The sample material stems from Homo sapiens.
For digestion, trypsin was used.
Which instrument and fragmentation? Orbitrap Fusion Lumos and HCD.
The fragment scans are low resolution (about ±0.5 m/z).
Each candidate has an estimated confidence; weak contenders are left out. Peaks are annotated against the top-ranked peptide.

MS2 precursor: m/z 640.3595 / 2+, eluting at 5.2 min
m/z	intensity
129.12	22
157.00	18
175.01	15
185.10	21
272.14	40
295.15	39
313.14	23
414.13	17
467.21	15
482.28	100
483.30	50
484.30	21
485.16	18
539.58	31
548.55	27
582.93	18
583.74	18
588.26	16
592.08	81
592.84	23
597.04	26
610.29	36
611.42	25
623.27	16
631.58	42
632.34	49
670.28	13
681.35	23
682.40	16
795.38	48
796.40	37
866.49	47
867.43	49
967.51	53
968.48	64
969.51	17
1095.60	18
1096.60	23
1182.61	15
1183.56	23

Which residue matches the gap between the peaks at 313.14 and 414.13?
Between the peaks lies a gap of 100.99, matching threonine (T), for which the residue mass is 101.05.

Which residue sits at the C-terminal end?
That is arginine (R).

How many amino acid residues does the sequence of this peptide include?
Peptide length = 12 residues.

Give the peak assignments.
  175.01 y1+
  272.14 y2+
  482.28 y4+
  610.29 y5+
  681.35 y6+
  795.38 y7+
  866.49 y8+
  967.51 y9+
  1095.60 y10+
  548.55 y10++
  1182.61 y11+
  592.08 y11++
  185.10 b2+
  313.14 b3+
  414.13 b4+
  485.16 b5+
  670.28 b7+
  582.93 y11-H2O++
  295.15 b3-H2O+
  467.21 b5-H2O+
  157.00 a2+ or y1-H2O+
  631.58 p-H2O++
  632.34 p-NH3++

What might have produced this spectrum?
{"PSQTANAKPIPR": 0.99}

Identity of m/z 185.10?
m/z: 185.10 | Ion: b2+ | Description: the first 2 residues (PS), charge 1+

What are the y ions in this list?
y1, y2, y4, y5, y6, y7, y8, y9, y10 and y11.

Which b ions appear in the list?
b2, b3, b4, b5 and b7.

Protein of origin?
Myotilin (MYOT, Q9UBF9), residues 133 to 144.